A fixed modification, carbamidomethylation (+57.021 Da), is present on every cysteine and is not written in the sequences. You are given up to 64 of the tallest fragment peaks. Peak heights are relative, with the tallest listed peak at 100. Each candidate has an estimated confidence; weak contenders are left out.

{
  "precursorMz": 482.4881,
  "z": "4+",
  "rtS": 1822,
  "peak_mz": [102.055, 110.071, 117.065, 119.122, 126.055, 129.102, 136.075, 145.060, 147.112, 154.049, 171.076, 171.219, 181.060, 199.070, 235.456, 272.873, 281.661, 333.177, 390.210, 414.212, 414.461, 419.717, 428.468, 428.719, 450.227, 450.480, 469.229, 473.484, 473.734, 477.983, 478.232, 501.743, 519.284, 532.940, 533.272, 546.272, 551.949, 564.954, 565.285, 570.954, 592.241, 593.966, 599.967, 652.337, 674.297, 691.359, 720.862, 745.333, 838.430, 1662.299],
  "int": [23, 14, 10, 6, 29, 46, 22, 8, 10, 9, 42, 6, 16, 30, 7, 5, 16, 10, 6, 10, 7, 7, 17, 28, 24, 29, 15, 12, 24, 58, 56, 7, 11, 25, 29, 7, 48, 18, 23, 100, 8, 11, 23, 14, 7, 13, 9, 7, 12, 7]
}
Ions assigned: 147.11 y1 +K; 333.18 y3 +GE; 281.66 y5(2+) +TK; 691.36 y6 +E; 838.43 y7 +F; 419.72 y7(2+); 519.28 y9(2+) +AK; 652.34 y11(2+) +HE; 720.86 y12(2+) +H; 532.94 y14(3+) +GV; 551.95 y15(3+) +G; 414.21 y15(4+); 570.95 y16(3+) +G; 428.47 y16(4+); 599.97 y17(3+) +S; 450.23 y17(4+); 129.10 y1-H2O; 199.07 b2-H2O; 674.30 b13-H2O(2+); 102.06 a1; 477.98 prec-H2O(4+); 478.23 prec-NH3(4+); 117.07 internal-SG-CO; 145.06 internal-SG; 110.07 immonium H; 414.46 y15(4+) iso1; 428.72 y16(4+) iso1; 450.48 y17(4+) iso1; 533.27 y14(3+) iso1
Proposed sequence: ESGGGVHHEAKFETKGEK
Probability correct: 0.99
Other possibilities: n/a
Mods: none | Theoretical neutral mass: 1925.9232 Da | Bond coverage: 12 of 17 | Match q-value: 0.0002 | Residues the ladder does not order: G5-V6, H8-E9, A10-K11, T14-K15, G16-E17

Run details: Conditions of this sample: material: tempeh; extract: SDS lysate, S-Trap tryptic peptides. Peptides were produced with trypsin as the protease. How were the spectra acquired? On Orbitrap Exploris 480, using HCD.